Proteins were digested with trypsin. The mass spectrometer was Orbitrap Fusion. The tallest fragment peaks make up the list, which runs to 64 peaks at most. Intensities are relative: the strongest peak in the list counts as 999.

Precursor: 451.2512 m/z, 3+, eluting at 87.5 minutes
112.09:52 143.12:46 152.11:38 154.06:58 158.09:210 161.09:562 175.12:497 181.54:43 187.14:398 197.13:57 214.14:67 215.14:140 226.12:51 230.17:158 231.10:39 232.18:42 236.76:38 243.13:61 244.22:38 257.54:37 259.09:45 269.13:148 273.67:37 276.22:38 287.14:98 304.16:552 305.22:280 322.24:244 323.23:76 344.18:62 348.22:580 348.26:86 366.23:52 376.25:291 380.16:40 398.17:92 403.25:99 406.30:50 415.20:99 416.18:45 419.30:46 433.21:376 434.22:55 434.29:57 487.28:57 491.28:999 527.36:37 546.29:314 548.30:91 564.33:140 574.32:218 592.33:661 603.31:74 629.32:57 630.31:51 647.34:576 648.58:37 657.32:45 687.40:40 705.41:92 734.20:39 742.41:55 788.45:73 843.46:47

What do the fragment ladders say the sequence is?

The precursor, m/z 451.2512 with charge state 3+, has neutral mass 1350.732 Da.

y series, read from the C-terminus, starting from water plus a proton (19.018):
y1 175.12: +156.10 = R
y2 304.16: +129.04 = E
y3 433.21: +129.05 = E
y4 546.29: +113.08 = L/I
y5 647.34: +101.05 = T
From the last y ion to the whole peptide (MH+): 704.40 = a gap that this step does not resolve

b series from the N-terminal end, starting value H+ (1.007):
b1 376.25: +375.24 = A with the terminal +304.21
b2 491.28: +115.03 = D
b3 592.33: +101.05 = T
b4 705.41: +113.08 = L/I

The matching peptide is [TMTpro]-ADTLTLEER; 1350.732 Da is its calculated mass. Note that the steps do not separate L from I.

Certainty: confident
Peak labels:
112.09: R-NH3 immonium
158.09: y1-NH3
175.12: y1
187.14: internal TL-CO
197.13: internal TL-H2O
215.14: internal TL
231.10: internal EE-CO
243.13: internal LE
259.09: internal EE
287.14: y2-NH3
304.16: y2
305.22: intact tag
344.18: internal TLE
348.26: a1
376.25: b1
415.20: y3-H2O
416.18: y3-NH3
433.21: y3
491.28: b2
546.29: y4
564.33: a3
574.32: b3-H2O
592.33: b3
629.32: y5-H2O
630.31: y5-NH3
647.34: y5
687.40: b4-H2O
705.41: b4
742.41: y6-H2O
788.45: b5-H2O
843.46: y7-H2O